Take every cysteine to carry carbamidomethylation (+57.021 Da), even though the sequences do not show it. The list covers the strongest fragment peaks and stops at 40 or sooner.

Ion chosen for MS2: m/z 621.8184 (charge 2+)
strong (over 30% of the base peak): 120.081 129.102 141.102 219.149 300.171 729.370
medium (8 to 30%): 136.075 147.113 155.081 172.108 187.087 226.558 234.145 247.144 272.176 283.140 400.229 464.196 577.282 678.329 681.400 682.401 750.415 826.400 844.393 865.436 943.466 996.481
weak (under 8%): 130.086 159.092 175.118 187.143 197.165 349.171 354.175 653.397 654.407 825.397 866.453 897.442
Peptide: LWVDPTMPGAR
Confidence: very high, 99%
Monoisotopic mass: 1241.6227 Da | Precursor error: -0.3 ppm | Explained intensity: 27% | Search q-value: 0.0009 | Protein: Phenylalanine--tRNA ligase alpha subunit (pheS, H9UCV2) | Taxon: Fervidobacterium pennivorans | Neutral mass: 1241.622 Da | Residues whose order the peaks leave open: L1-W2, P5-M7, P8-A10
Ions assigned:
ion	m/z
immonium W	159.092
y1	175.118
a2	272.176
b2	300.171
y4	400.229
y7	729.370
b7-H2O	825.397
y8	844.393
y9	943.466
Apparently also in the isolation window: KIYYIPGQAFTIDDSK (3+, m/z 620.32): y1 147.113, y2 234.145, y3 349.171, y4 464.196, y5 577.282, y6 678.329, b5 681.400

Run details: The sample was prepared from Fervidobacterium pennivorans DSM 9078. Proteins were proteolysed with trypsin. The instrument was Orbitrap Exploris 480.